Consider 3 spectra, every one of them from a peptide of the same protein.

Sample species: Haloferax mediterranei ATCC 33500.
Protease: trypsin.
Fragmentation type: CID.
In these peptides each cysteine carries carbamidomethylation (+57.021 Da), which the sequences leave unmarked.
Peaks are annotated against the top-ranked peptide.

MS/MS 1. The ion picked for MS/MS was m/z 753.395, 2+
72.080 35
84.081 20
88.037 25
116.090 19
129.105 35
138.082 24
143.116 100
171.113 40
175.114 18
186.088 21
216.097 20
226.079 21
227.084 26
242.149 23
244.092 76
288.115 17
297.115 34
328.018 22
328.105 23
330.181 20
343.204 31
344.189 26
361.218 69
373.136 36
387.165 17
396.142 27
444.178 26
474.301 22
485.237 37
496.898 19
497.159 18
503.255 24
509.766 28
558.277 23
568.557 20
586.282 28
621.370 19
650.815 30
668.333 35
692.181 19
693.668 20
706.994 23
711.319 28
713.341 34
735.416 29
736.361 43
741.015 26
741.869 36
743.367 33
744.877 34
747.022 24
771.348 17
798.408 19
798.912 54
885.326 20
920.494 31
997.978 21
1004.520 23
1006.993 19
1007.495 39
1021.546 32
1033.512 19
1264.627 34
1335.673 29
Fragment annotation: y3 = 361.22, y4 = 474.30, y5 = 621.37, y6 = 735.42, y8 = 920.49, y9 = 1021.55, y11 = 1264.63, y12 = 1335.67, y12++ = 668.33, b2 = 171.11, b3 = 242.15, b5 = 485.24, b6 = 586.28, b8 = 771.35, y3-H2O = 343.20, y3-NH3 = 344.19, y9-NH3 = 1004.52, a2 = 143.12, a8 = 743.37, precursor-NH3++ = 744.88, immonium V = 72.08
Proposed peptide: AVANETNANFISVR
Chance of being right: 0.90
Lower-ranked matches: -

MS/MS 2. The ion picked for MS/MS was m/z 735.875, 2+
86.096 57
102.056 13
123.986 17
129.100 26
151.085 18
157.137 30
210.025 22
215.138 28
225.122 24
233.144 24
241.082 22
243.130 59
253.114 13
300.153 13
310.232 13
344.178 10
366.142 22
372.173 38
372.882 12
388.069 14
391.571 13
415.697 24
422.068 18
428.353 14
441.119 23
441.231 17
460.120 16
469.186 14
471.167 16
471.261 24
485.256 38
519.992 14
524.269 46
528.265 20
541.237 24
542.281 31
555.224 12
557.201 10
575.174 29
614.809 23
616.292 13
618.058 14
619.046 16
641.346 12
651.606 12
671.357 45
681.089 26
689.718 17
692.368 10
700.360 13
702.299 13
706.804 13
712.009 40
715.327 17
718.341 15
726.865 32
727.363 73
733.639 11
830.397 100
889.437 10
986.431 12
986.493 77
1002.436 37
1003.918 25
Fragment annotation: y7 = 830.40, y7++ = 415.70, y9 = 986.49, y11++ = 614.81, y12++ = 671.36, b2 = 243.13, b3 = 372.17, b4 = 485.26, b5 = 542.28, b6 = 641.35, y1-H2O = 129.10, y4-H2O = 471.26, y6-H2O = 715.33, b2-H2O = 225.12, b5-H2O = 524.27, a1 = 102.06, a2 = 215.14, a3 = 344.18, precursor-H2O++ = 726.87, precursor-NH3++ = 727.36, EIG internal = 300.15, PDEE internal = 471.17, immonium L/I = 86.10
Proposed peptide: EIEIGVPDEEGRK
Chance of being right: 0.99
Lower-ranked matches: -

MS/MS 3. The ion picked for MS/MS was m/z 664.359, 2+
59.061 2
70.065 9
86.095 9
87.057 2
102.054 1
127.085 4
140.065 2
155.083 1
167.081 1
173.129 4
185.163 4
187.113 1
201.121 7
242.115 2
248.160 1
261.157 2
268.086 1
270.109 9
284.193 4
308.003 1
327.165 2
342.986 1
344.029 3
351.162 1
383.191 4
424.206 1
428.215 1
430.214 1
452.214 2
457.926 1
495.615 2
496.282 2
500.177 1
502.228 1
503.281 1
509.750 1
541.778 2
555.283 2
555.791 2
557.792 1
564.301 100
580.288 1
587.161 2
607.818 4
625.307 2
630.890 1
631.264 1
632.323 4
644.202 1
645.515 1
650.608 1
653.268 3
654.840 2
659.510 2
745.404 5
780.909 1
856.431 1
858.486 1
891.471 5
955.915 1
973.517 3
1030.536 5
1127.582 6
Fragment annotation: y3 = 261.16, y5 = 503.28, y6 = 632.32, y7 = 745.40, y8 = 858.49, y9 = 973.52, y10 = 1030.54, y11 = 1127.58, y11++ = 564.30, y12++ = 607.82, b2 = 201.12, y11-NH3++ = 555.79, b5-H2O = 452.21, a2 = 173.13, PG-CO internal = 127.09, PG internal = 155.08, SPG internal = 242.12, PGD internal = 270.11, PGDI internal = 383.19, immonium P = 70.07, immonium L/I = 86.10, immonium E = 102.05
Proposed peptide: LSPGDIIEIEGGK
Chance of being right: 0.99
Lower-ranked matches: -

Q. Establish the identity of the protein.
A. AAA family ATPase (aaa, I3R764).

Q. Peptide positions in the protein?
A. LSPGDIIEIEGGK (33-45), EIEIGVPDEEGRK (351-363), AVANETNANFISVR (515-528).

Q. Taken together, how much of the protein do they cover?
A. Covered residues: 40/742 (5%).